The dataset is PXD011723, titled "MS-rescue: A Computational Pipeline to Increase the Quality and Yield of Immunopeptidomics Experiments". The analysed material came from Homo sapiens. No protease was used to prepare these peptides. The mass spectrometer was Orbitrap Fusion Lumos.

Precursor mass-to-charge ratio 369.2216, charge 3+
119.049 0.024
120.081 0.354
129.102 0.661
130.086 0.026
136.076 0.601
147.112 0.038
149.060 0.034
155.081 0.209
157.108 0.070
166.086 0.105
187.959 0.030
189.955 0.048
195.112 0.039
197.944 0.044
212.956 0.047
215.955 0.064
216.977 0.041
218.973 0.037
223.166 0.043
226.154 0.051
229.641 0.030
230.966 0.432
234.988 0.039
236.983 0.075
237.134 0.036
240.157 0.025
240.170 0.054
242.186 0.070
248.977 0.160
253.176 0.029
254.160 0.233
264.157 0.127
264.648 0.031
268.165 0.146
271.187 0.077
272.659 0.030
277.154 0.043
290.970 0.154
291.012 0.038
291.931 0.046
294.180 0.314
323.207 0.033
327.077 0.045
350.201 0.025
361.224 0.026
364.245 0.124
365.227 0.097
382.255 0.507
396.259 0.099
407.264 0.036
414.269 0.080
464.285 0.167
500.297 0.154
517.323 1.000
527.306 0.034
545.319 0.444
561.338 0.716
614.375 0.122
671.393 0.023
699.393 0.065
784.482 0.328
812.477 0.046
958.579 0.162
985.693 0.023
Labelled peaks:
166.09 y1 +F
294.18 y2 +K
407.26 y3 +I
464.29 y4 +G
561.34 y5 +P
254.16 b2 +RP
382.26 b3 +K
545.32 b4 +Y
699.39 b6 +PG
350.20 b6²⁺
812.48 b7 +I
277.15 y2-NH3
272.66 y5-NH3²⁺
237.13 b2-NH3
364.25 b3-H2O
365.23 b3-NH3
527.31 b4-H2O
264.16 b4-H2O²⁺
264.65 b4-NH3²⁺
517.32 a4
671.39 a6
784.48 a7
155.08 int PG
226.15 int PK
242.19 int IK
268.17 int PGI
396.26 int PGIK
120.08 imm(F)
136.08 imm(Y)
Proposed peptide: RPKYPGIKF
Assignment confidence: 0.99
Other possibilities: n/a
Modified residues: none
Bond coverage: 7 of 8
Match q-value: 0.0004
From protein: Mitogen-activated protein kinase 9 (MAPK9, P45984)
Protein positions: 263-271
Species: Homo sapiens
Observed mass: 1104.643 Da
Order not fixed by the main ion series: R1-P2